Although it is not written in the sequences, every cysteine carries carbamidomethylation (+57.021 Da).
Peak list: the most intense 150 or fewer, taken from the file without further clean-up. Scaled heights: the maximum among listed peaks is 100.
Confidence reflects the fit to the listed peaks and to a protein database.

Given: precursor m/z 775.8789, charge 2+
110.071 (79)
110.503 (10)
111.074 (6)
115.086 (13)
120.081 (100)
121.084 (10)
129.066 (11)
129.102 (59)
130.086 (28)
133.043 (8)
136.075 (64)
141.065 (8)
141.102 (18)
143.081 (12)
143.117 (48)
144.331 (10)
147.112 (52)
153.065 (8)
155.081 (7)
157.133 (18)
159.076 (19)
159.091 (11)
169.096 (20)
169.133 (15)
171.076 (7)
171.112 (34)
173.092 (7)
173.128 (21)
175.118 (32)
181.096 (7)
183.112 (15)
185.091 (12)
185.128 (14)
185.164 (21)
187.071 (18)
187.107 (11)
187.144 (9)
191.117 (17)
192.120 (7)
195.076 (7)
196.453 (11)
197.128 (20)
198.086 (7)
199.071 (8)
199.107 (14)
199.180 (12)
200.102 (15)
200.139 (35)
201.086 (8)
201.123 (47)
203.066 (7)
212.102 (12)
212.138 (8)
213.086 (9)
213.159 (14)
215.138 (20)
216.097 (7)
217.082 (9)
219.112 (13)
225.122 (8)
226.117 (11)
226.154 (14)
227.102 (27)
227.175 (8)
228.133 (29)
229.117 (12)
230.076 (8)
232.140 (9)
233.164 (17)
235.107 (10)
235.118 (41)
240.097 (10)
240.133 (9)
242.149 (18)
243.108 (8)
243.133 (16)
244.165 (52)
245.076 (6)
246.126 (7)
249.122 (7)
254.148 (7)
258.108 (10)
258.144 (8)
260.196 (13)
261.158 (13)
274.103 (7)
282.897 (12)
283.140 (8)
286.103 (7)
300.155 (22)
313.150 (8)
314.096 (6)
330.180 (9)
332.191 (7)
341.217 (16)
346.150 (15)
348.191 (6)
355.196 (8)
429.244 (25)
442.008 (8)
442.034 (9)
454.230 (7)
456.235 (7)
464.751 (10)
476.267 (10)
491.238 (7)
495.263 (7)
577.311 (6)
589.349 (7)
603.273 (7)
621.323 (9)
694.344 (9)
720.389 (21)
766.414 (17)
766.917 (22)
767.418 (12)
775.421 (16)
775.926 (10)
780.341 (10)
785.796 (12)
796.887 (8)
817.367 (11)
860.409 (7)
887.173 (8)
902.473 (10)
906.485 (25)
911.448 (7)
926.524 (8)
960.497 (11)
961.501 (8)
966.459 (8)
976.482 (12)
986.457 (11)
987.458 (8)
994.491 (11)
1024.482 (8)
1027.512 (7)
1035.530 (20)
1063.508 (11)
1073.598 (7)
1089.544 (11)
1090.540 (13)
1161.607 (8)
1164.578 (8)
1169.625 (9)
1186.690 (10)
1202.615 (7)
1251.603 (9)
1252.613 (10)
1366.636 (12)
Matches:
1. IADSEESVMLMLGR (0.90)
Formula: C64H111N17O23S2; Precursor mass error: -3.1 ppm; Share of listed intensity explained: 10%; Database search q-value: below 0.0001; Precursor neutral mass: 1549.743 Da
Ion assignments: 175.118 y1 | 232.140 y2 | 476.267 y4 | 589.349 y5 | 720.389 y6 | 906.485 y8 | 1035.530 y9 | 1164.578 y10 | 1251.603 y11 | 1366.636 y12 | 185.128 b2 | 300.155 b3 | 157.133 a2 | 1252.613 y11 iso1

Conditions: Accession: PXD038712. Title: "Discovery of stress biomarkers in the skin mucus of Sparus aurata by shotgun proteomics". In terms of species, the sample is from Sparus aurata. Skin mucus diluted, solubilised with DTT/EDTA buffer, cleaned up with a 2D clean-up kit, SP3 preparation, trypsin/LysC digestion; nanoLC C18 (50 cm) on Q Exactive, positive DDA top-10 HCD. Recorded for this sample: material: skin mucus; treatment: hypoxia. Peptides were produced with trypsin as the protease. Spectra from Q Exactive.